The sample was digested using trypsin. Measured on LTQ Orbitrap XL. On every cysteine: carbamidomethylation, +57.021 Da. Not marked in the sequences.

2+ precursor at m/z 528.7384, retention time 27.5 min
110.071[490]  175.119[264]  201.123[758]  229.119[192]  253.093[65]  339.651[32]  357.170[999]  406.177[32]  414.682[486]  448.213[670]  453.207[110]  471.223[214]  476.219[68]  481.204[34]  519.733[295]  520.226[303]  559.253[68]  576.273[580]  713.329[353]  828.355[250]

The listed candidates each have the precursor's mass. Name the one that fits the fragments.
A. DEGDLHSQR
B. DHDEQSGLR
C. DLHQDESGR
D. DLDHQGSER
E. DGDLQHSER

D - DLDHQGSER. Ion types: b and y; matched: 2 for A, 3 for B, 6 for C, 10 for D and 2 for E.

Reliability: secure
Matched peaks: 110.071 = imm(H) | 175.119 = y1 | 201.123 = a2 | 229.119 = b2 | 253.093 = internal DH | 357.170 = y6++ | 414.682 = y7++ | 448.213 = y4 | 453.207 = a4 | 471.223 = y8++ | 481.204 = b4 | 519.733 = prec-H2O++ | 520.226 = prec-NH3++ | 559.253 = y5-NH3 | 576.273 = y5 | 713.329 = y6 | 828.355 = y7